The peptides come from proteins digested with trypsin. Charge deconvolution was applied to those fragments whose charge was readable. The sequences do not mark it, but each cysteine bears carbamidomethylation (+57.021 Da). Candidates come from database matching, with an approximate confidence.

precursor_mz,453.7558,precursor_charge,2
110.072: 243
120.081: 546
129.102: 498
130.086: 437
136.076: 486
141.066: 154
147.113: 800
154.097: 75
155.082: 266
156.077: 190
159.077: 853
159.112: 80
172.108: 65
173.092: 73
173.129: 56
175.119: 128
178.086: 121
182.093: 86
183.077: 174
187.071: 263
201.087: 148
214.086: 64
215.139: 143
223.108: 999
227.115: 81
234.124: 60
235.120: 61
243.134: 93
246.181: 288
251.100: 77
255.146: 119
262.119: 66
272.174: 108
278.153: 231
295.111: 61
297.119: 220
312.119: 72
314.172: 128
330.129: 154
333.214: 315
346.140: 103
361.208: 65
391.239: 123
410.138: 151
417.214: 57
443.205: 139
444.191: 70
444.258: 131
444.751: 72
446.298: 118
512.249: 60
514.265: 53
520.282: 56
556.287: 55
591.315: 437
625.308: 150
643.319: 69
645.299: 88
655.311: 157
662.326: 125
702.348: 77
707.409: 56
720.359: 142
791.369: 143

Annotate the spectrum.
ion	m/z
y1	147.113
y2	246.181
y3	333.214
y4	446.298
y6	707.409
y1-H2O	129.102
y1-NH3	130.086
y4-NH3++	215.139
b2-H2O	182.093
b2-NH3	183.077
b3-NH3	297.119
b4-H2O	443.205
b4-NH3	444.191
b5-H2O	556.287
b6-H2O	643.319
a2	172.108
prec-H2O++	444.751
imm F	120.081

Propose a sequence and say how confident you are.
{"QANFISVK": "99%"}

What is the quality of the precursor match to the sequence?
Calc. m/z 453.7558, error 0.0 ppm.

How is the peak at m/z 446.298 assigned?
mz=446.298; ion=y4; description=the last 4 residues (ISVK), charge 1+